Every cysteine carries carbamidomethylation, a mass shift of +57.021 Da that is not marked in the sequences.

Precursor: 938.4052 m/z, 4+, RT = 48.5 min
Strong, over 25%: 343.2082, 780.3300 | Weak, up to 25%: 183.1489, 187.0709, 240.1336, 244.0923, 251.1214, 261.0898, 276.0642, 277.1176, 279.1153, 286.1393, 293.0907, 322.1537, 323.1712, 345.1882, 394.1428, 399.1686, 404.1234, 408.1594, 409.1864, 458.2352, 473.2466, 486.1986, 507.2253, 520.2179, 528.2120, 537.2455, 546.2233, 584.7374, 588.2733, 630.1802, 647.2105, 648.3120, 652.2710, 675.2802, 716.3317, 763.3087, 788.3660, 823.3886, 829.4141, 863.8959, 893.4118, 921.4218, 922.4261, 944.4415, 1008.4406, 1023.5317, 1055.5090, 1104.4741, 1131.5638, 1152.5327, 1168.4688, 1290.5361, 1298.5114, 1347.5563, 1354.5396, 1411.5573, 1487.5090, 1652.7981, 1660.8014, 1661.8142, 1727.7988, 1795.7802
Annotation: 780.3300 y6, 652.2710 y5, 409.1864 y3, 1411.5573 y12, 1168.4688 y9, 187.0709 b2, 537.2455 y4, 588.2733 y5-CH4SO, 1008.4406 y8, 1104.4741 y9-CH4SO, 716.3317 y6-CH4SO, 944.4415 y8-CH4SO, 675.2802 b6-H2O, 404.1234 internal-CDQ, 286.1393 b3, 473.2466 y4-CH4SO, 528.2120 b5-H2O, 1347.5563 y12-CH4SO, 893.4118 y7, 829.4141 y7-CH4SO, 345.1882 y3-CH4SO, 244.0923 internal-GGE, 486.1986 internal-PLDC, 408.1594 internal-MEF, 399.1686 b4-H2O, 1354.5396 y11, 507.2253 internal-VMEF, 520.2179 y4-NH3, 546.2233 b5, 788.3660 b7-H2O, 1290.5361 y11-CH4SO, 863.8959 b15++, 763.3087 y6-NH3, 322.1537 y2, 584.7374 y9++
Ranking:
  EGVMEFLLANHPLDCPICDQGGECDLQDQSM(ox)R - probable
PTMs: oxidation on M31
Calculated mass: 3749.5888 Da
Precursor mass error: +0.8 ppm
Bond coverage: 14 of 31
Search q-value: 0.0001
Protein match: NADH-ubiquinone oxidoreductase 78 kDa subunit, mitochondrial (CTHT_0005960, G0RYA1)
Residues: 124-155
Protein's organism: Chaetomium thermophilum
Precursor neutral mass: 3749.592 Da
Stretches of unproven order: E1-G2, M4-E5, F6-C15, P16-Q20, G22-E23, M31-R32

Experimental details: Origin (species): Thermochaetoides thermophila. Sample details: material: purified mitochondrial complex I. The peptides come from proteins digested with trypsin. Instrument: Orbitrap Fusion Lumos; fragmentation: HCD.